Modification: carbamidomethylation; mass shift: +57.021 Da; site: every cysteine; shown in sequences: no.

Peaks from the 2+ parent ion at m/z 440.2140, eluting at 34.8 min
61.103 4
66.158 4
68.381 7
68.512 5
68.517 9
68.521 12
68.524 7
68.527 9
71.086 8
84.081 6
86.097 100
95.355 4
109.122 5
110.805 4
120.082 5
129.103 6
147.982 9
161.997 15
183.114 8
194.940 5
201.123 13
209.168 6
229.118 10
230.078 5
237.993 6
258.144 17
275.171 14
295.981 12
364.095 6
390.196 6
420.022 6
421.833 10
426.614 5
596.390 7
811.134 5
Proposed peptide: LDNFDQK
ID confidence: 0.70
Ions assigned: 86.097: imm(L/I); 258.144: y2-NH3+; 275.171: y2+; 201.123: a2+; 229.118: b2+; 390.196: y3+; 84.081: imm(K-NH3); 129.103: y1-H2O+; 120.082: imm(F); 230.078: int DN

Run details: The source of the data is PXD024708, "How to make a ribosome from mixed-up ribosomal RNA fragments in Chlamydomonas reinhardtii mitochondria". The biological source of the sample is Chlamydomonas reinhardtii. Digestion: trypsin. MS used: Q Exactive.